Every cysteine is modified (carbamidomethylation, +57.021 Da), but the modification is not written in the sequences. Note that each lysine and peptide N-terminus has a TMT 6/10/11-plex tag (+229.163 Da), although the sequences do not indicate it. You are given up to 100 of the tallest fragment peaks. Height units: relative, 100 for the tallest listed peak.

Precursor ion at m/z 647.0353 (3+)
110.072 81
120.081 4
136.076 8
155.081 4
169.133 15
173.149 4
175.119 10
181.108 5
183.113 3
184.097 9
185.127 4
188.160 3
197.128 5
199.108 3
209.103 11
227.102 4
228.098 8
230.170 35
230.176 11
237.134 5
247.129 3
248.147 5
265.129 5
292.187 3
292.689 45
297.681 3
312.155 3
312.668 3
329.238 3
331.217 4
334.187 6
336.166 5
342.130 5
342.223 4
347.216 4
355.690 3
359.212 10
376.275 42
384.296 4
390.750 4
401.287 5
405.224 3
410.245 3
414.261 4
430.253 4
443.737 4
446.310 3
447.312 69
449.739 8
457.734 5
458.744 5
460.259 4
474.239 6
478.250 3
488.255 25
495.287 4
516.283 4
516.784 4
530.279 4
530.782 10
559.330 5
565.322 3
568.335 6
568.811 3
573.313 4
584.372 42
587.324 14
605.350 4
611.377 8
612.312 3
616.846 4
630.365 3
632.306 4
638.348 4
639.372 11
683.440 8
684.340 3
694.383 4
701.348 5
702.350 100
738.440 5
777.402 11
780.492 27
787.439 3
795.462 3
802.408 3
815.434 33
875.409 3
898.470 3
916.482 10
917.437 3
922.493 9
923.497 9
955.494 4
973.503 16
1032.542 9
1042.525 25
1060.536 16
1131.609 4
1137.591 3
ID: EEVDLTGSVPVHAK
Estimated confidence: confident
Other candidates: none close
PTMs: only the fixed ones | Elemental formula: C80[13C]8H145N19[15N]2O27 | Mass error: +0.7 ppm | Intensity explained: 68% | Bonds covered: 13 of 13 | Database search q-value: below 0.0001 | Order not shown by the fragments: none
Matched peaks:
702.350	b4
110.072	imm H
447.312	y2
292.689	y3 2+
376.275	y1
584.372	y3
230.170	cleaved tag
815.434	b5
780.492	y5
488.255	b2
1042.525	b8-H2O
1060.536	b8
973.503	b7
169.133	internal VP-CO
587.324	b3
209.103	internal HA
916.482	b6
359.212	b1
1032.542	a8
683.440	y4
334.187	internal PVH
181.108	internal HA-CO
237.134	internal VH
559.330	a3
197.128	internal VP
955.494	b7-H2O
460.259	a2
390.750	y5 2+
331.217	a1
342.223	y4 2+
684.340	b4-H2O
898.470	b6-H2O
787.439	a5
405.224	internal PVHA

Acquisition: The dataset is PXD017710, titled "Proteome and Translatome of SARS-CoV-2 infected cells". Taxonomy: Homo sapiens. The sample: run type: fraction series; material: cells; fraction: 3. Cleavage enzyme: trypsin. How were the spectra acquired? On Q Exactive HF, using HCD.